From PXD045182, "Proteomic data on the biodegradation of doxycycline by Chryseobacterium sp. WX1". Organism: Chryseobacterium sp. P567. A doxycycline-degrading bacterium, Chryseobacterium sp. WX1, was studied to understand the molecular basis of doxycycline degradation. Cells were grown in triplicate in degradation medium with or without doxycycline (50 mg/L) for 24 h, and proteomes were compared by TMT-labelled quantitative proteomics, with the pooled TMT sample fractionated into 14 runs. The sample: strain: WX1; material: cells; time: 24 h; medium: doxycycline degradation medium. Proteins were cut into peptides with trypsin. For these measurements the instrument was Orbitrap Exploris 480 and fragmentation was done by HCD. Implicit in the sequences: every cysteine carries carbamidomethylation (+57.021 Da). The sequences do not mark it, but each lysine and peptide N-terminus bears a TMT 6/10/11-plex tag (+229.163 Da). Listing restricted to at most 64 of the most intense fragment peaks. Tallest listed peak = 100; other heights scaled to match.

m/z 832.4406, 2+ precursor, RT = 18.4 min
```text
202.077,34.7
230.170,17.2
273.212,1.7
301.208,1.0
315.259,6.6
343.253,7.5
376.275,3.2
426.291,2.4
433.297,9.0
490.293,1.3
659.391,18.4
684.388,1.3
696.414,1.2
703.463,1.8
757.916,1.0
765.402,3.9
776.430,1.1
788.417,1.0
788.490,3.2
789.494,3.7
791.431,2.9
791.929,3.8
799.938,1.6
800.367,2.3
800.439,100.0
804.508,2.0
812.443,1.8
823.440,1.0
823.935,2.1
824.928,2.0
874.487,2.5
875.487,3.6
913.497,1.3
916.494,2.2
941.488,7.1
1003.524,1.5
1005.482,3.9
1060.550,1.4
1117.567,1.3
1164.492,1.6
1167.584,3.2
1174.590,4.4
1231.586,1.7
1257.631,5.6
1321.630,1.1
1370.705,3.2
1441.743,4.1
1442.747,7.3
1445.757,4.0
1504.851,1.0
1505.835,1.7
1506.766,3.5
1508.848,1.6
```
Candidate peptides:
* LM[Oxidation]GGGSQEPEGK [99%]
Chemical formula: C64[13C]8H120N16[15N]2O24S
Backbone bonds with an ion: 9 of 11
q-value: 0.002
Neutral mass: 1662.867 Da
Residues whose order the peaks leave open: Q7-E8, P9-E10
Annotated peaks:
376.28 y1
433.30 y2
659.39 y4
916.49 y6
1003.52 y7
1060.55 y8
1117.57 y9
1174.59 y10
1321.63 y11
343.25 b1
490.29 b2
1005.48 b8
1231.59 b10
1257.63 y11-64
426.29 b2-64
684.39 b6-64
812.44 b7-64
941.49 b8-64
1167.58 b10-64
315.26 a1
800.44 prec-64^2+
823.44 prec-18^2+
823.94 prec-17^2+
230.17 cleaved tag